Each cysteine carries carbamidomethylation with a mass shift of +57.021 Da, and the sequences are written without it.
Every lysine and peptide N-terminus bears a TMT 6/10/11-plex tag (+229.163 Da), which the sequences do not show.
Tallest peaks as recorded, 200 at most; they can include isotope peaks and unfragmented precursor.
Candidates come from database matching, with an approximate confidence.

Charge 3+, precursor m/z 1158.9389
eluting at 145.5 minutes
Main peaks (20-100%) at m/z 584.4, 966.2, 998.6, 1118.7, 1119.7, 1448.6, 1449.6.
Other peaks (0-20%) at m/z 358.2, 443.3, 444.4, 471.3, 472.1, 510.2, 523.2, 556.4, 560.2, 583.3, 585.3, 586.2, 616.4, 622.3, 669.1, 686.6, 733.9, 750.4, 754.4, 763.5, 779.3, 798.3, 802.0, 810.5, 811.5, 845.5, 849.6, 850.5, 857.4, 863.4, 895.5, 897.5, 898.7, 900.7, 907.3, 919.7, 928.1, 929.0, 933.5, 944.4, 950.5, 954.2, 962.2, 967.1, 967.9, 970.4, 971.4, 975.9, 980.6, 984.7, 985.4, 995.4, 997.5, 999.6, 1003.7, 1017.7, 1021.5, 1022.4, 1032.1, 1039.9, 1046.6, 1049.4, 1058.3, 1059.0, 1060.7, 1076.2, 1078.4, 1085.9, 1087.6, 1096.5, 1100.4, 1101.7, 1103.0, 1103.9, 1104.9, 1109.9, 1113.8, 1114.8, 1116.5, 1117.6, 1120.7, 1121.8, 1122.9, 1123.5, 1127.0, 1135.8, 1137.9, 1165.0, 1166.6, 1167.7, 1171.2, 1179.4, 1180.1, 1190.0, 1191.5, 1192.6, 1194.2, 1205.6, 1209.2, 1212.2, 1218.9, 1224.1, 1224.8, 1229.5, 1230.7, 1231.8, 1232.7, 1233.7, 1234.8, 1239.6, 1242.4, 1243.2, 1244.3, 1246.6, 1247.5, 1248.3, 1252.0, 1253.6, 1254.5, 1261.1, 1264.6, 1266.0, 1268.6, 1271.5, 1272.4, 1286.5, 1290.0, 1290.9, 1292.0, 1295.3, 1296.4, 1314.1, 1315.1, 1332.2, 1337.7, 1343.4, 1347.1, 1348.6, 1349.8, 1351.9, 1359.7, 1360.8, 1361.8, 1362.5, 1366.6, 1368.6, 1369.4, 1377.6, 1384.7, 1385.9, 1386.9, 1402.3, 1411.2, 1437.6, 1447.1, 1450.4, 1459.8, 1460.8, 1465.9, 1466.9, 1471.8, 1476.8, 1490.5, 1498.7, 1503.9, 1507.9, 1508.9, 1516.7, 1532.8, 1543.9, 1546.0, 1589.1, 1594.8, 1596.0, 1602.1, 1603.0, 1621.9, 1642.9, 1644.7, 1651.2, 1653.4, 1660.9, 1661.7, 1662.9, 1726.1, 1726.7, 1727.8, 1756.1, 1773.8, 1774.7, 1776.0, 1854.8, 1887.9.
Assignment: QLLPESTPAGNQEMELFELPATYEIGIVR
Match confidence: very strong
Lower-ranked matches: -
PTMs: only the fixed ones; Chemical formula: C153[13C]4H249N36[15N]O49S; Calculated mass: 3473.7955 Da; Precursor mass error: -0.2 ppm; Matched intensity: 41%; Protein match: Polyamine-transporting ATPase 13A3 (ATP13A3, Q9H7F0); Precursor neutral mass: 3473.795 Da
Assignments: 1118.7 (y10), 1119.7 (y10 iso1), 584.4 (b3), 998.6 (b7), 1231.8 (y11), 1122.9 (b18++), 1360.8 (y12), 1179.4 (b19++), 585.3 (b3 iso1), 984.7 (b16++), 1232.7 (y11 iso1), 1058.3 (b17++), 999.6 (b7 iso1), 1361.8 (y12 iso1), 471.3 (b2), 1507.9 (y13), 810.5 (b5), 897.5 (b6), 444.4 (y4), 950.5 (y8), 849.6 (y7), 616.4 (y11++), 1166.6 (b9), 1508.9 (y13 iso1), 1465.9 (b12), 1021.5 (y9), 1101.7 (y10-NH3), 898.7 (b6 iso1), 1022.4 (y9 iso1), 811.5 (b5 iso1), 850.5 (y7 iso1), 472.1 (b2 iso1), 1466.9 (b12 iso1)

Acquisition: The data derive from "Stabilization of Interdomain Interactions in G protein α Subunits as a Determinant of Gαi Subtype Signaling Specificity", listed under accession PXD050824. Species of origin: Homo sapiens. Cleaved with trypsin. Mass spectrometer Orbitrap Fusion, fragmentation CID. Fragment tolerance: 0.5 m/z.